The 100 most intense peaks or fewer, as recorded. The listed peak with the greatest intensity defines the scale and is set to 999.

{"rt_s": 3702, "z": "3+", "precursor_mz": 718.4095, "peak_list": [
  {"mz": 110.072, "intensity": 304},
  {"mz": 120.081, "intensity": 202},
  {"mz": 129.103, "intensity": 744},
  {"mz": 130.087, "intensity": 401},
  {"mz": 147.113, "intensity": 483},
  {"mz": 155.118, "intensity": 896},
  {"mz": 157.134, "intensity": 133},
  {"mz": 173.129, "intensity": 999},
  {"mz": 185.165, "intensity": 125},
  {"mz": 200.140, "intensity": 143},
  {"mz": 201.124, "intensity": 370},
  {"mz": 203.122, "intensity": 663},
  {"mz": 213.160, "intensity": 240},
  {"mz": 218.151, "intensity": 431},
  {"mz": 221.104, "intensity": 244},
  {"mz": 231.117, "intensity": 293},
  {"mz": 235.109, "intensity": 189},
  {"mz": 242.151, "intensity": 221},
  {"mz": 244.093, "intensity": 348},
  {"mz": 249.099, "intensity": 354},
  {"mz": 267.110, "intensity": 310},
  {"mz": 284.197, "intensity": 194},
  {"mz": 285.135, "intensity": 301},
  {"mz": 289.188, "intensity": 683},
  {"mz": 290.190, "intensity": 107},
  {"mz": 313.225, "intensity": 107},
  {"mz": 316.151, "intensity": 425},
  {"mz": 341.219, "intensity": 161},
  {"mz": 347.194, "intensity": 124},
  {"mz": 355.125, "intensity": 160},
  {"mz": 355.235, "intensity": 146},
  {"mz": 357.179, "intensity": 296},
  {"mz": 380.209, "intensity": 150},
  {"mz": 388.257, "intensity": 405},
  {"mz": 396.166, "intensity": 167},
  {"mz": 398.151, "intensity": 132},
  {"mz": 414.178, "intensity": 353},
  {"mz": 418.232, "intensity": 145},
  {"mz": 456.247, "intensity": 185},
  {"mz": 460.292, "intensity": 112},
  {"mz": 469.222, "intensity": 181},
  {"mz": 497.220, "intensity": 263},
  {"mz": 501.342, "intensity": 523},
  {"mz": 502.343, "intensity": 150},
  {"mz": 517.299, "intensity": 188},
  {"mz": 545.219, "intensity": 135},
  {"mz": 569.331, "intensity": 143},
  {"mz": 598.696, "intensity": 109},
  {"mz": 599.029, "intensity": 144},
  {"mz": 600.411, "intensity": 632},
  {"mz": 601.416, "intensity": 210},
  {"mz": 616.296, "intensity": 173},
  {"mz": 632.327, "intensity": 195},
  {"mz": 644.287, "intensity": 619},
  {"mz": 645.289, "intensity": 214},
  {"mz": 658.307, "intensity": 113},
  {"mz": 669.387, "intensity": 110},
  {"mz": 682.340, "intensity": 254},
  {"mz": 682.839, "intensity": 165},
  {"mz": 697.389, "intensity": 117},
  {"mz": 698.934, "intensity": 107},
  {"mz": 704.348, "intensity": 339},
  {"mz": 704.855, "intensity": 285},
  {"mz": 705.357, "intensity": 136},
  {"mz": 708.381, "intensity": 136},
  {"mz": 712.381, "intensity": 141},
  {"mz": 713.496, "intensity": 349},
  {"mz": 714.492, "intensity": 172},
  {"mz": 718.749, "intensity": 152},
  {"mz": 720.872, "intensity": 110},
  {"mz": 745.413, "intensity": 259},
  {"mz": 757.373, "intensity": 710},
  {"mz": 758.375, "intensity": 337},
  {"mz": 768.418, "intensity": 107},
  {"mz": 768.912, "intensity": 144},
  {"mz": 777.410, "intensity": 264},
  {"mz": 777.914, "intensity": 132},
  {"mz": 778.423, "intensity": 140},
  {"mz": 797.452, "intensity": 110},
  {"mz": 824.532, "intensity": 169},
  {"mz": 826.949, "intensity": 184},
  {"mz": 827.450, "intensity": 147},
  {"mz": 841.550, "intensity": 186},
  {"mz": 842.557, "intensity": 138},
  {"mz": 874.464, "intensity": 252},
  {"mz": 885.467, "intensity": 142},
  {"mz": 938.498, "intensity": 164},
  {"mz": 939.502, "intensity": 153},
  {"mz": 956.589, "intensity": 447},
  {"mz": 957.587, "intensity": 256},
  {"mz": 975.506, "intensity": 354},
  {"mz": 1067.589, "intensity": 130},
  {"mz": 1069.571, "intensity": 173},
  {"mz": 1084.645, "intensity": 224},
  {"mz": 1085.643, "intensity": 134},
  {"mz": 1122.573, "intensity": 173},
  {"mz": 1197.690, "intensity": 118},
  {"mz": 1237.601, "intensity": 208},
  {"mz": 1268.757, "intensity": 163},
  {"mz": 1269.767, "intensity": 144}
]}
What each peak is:
147.113: y1 +K
218.151: y2 +A
289.188: y3 +A
388.257: y4 +V
501.342: y5 +L
600.411: y6 +V
713.496: y7 +L
841.550: y8 +Q
956.589: y9 +D
1084.645: y10 +Q
1268.757: y12 +AL
698.934: y13²⁺ +K
757.373: b7
885.467: b8 +K
720.872: b13²⁺
777.410: b14²⁺ +L
826.949: b15²⁺ +V
129.103: y1-H2O
130.087: y1-NH3
200.140: y2-H2O
201.124: y2-NH3
824.532: y8-NH3
938.498: b9-H2O
768.418: b14-H2O²⁺
768.912: b14-NH3²⁺
242.151: int VAA
284.197: int LVA
313.225: int KAL
341.219: int QLV
355.235: int LVAA
357.179: int LQD
456.247: int DQLV
290.190: y3 iso1
502.343: y5 iso1
601.416: y6 iso1
758.375: b7 iso1
777.914: b14²⁺ iso1
827.450: b15²⁺ iso1
842.557: y8 iso1
939.502: b9-H2O iso1
957.587: y9 iso1
1085.643: y10 iso1
1269.767: y12 iso1
Match: KTSPVDEKALQDQLVLVAAK (0.99)
Elemental formula: C95H165N25O31; Theoretical neutral mass: 2152.2103 Da; Mass error: -1.7 ppm; Bonds covered: 12 of 19; Protein's organism: Homo sapiens; Neutral mass: 2152.207 Da

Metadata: In terms of species, the sample is from Homo sapiens. Ion dissociation was performed by HCD.